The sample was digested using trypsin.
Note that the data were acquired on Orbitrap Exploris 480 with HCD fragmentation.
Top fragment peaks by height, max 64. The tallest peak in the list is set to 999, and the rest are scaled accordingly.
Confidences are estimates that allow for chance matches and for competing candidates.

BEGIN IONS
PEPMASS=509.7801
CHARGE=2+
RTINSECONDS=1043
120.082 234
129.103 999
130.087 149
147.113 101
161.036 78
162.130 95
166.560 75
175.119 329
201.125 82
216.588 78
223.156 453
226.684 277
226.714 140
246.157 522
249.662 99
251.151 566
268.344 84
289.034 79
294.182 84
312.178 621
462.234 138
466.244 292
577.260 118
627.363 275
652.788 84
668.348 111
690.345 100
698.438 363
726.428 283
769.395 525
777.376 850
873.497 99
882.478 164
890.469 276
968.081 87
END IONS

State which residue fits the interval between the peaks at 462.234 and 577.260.
The distance between the peaks is 115.026, which fits the residue mass of aspartate (D), 115.027.

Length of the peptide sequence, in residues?
9 residues.

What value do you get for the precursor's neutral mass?
1017.546 Da, calculated as (m/z − 1.00728) × 2.

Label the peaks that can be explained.
175.119 y1 | 246.157 y2 | 462.234 y4 | 577.260 y5 | 690.345 y6 | 777.376 y7 | 890.469 y8

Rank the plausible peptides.
1) KLSLDTDAR (very high, 99%)

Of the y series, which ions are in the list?
y1, y2, y4, y5, y6, y7 and y8.

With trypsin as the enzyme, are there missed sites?
The chain stayed uncut after K1, which makes 1.

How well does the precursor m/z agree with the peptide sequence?
Theoretical m/z 509.7800; mass error +0.2 ppm.